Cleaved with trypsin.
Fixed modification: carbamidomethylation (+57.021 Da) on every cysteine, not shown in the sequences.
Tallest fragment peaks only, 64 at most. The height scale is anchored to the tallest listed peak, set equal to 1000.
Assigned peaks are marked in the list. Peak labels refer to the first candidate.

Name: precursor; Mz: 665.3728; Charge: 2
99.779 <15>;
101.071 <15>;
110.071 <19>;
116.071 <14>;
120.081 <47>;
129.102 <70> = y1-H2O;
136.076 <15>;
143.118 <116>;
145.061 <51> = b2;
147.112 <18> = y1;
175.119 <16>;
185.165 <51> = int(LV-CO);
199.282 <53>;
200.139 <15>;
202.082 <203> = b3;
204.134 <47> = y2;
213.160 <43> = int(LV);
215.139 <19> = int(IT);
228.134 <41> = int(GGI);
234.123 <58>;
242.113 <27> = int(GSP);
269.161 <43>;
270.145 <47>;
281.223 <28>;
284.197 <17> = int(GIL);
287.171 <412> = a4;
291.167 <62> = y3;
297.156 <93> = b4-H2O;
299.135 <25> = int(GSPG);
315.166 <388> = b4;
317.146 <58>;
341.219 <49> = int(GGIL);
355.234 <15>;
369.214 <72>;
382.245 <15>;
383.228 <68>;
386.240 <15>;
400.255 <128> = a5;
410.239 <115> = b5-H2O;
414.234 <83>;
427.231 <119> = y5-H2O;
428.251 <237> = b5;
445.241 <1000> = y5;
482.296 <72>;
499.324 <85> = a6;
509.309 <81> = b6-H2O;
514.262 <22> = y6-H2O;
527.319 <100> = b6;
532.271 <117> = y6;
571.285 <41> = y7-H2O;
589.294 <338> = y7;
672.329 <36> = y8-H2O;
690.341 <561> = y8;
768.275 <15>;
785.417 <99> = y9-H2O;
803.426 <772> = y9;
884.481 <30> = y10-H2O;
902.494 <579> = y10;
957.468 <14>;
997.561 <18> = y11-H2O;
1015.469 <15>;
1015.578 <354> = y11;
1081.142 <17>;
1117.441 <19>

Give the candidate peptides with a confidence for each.
SGGILVITGSPGSGK
Chance of being right: 99%

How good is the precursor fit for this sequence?
By calculation the m/z is 665.3723, which means an error of +0.8 ppm.